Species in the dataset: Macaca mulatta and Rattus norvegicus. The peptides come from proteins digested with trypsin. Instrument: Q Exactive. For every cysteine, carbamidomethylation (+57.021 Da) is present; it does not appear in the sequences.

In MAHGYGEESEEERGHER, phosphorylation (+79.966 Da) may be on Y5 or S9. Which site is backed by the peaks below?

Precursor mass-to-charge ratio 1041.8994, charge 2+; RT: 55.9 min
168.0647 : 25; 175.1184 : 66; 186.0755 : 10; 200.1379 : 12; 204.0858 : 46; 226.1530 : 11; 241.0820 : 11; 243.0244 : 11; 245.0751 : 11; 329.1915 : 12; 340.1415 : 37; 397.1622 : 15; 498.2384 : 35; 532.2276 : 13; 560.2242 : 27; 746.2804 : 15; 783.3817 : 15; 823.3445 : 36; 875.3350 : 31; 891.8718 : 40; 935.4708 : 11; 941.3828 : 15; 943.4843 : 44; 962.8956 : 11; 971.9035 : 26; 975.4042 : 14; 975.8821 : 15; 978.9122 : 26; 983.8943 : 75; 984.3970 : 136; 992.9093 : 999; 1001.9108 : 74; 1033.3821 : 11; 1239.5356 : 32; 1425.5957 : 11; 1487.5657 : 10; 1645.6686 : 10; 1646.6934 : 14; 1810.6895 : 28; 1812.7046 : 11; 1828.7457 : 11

Ion evidence (b_5 at 560.2242, b_7 at 746.2804 and b_8 at 875.3350) fits S9, not Y5. Site = S9; peptide = MAHGYGEES[+79.9663]EEERGHER.

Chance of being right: 0.99
Peaks accounted for:
175.1184,y_1
340.1415,b_3
397.1622,b_4
498.2384,y_4
532.2276,a_5
560.2242,b_5
746.2804,b_7
783.3817,y_6
823.3445,y_14-H3PO4++
875.3350,b_8
891.8718,y_15-H3PO4++
992.9093,p-H3PO4++
1033.3821,p-NH3++
1239.5356,y_10-H3PO4
1425.5957,y_12-H3PO4
1487.5657,b_13-H3PO4
1645.6686,y_14-H3PO4
1810.6895,b_16-H3PO4